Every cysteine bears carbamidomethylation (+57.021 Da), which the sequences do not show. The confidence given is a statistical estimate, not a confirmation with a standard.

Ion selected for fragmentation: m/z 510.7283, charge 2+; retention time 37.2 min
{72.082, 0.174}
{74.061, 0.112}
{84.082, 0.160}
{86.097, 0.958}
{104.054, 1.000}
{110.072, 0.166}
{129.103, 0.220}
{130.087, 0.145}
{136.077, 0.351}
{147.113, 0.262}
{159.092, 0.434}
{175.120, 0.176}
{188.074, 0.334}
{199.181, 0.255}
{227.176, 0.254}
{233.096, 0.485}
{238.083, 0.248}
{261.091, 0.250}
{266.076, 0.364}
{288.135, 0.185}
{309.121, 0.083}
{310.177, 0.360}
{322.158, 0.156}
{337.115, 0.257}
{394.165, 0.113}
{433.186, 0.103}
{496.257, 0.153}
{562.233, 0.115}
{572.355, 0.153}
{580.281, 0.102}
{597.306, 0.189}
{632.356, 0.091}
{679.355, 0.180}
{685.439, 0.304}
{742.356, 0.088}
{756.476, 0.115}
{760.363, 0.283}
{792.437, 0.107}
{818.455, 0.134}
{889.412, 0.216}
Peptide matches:
* MEYTWYK, probability 99%
PTMs: none
Monoisotopic mass: 1019.4423 Da
Cleavages seen: 6 of 6
Taxon: Gibberella zeae
Measured neutral mass: 1019.442 Da
Fragment ions:
  104.054 Imm-M
  233.096 a2
  159.092 Imm-W
  310.177 y2
  136.077 Imm-Y
  760.363 y5
  147.113 y1
  261.091 b2
  129.103 y1-H2O
  889.412 y6
  597.306 y4
  288.135 internal TW
  84.082 Imm-K-NH3
  496.257 y3
  130.087 y1-NH3
  394.165 internal EYT
  74.061 Imm-T
  580.281 y4-NH3
  742.356 y5-H2O

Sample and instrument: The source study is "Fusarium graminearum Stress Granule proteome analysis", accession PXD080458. The sample was obtained from Fusarium graminearum. Peptides were generated by digestion with trypsin. Analysis was carried out on Q Exactive.